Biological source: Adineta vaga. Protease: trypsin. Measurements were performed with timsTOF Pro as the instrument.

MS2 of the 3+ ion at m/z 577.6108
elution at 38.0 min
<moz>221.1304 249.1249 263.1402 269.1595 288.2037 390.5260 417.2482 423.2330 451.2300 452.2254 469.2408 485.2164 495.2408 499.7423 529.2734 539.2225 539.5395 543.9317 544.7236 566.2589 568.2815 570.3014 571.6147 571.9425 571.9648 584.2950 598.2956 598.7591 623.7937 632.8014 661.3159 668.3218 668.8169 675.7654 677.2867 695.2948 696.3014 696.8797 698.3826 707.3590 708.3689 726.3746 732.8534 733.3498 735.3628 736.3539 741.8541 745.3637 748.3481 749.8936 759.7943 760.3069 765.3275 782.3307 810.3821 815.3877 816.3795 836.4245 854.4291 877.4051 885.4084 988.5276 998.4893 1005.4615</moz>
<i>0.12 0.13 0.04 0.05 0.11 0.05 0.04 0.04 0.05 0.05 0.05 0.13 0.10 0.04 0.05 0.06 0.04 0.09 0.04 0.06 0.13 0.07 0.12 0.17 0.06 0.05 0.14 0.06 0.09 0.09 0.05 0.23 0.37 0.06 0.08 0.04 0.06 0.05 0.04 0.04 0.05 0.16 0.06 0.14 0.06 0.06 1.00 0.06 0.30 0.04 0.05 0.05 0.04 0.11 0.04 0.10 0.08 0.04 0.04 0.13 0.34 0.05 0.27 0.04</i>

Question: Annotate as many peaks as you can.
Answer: 288.2037 is y2 +IR, 417.2482 is y3 +E, 661.3159 is y5 +DE, 748.3481 is y6 +S, 885.4084 is y7 +H, 998.4893 is y8 +L, 568.2815 is y9^2 +H, 632.8014 is y10^2 +E, 668.3218 is y11^2 +A, 741.8541 is y12^2 +F, 815.3877 is y13^2 +F, 543.9317 is y13^3, 249.1249 is b2 +TF, 623.7937 is y10-H2O^2, 732.8534 is y12-H2O^2, 221.1304 is a2, 451.2300 is int(AEHL), 485.2164 is int(FAEH)

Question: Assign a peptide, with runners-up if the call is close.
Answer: TFFAEHLHSDEEIR
Confidence: 99%